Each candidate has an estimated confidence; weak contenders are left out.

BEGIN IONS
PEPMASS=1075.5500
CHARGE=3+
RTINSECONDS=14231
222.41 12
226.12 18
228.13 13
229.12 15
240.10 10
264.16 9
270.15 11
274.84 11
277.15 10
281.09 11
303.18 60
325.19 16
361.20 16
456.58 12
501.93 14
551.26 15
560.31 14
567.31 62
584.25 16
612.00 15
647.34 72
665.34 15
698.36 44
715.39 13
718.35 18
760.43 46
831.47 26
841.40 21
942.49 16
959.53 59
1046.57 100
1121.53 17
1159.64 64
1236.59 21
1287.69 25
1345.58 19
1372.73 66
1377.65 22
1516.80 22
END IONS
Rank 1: ALAEGQQRGGQLQEQLTQQLSQALSSAVAGR picked at isotope +1
Assignment confidence: very low
Competing matches: ALAEGQQRGGQLQ(+0.98)EQLTQQLSQALSSAVAGR - very low; ALAEGQQRGGQ(+0.98)LQEQLTQQLSQALSSAVAGR - very low; ALAEGQQ(+0.98)RGGQLQEQLTQQLSQALSSAVAGR - very low
Neutral mass: 3223.628 Da (M+1 peak)
Ion assignments, assuming the first: internal VAG (228.13) | y3 (303.18) | y6 (560.31) | y7 (647.34) | b7 (698.36) | y8 (760.43) | y9 (831.47) | y10-NH3 (942.49) | y10 (959.53) | y11 (1046.57) | y12 (1159.64) | y13 (1287.69) | y15 (1516.80)

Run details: The sample analysed here came from Homo sapiens. Experimental condition: material: colon mucosa biopsy (sigmoid); clinical group: ulcerative colitis (non-inflamed tissue); method: nanoLC C18, Q Exactive Plus, positive DDA, label-free. The proteins underwent trypsin digestion. Dissociation method: HCD.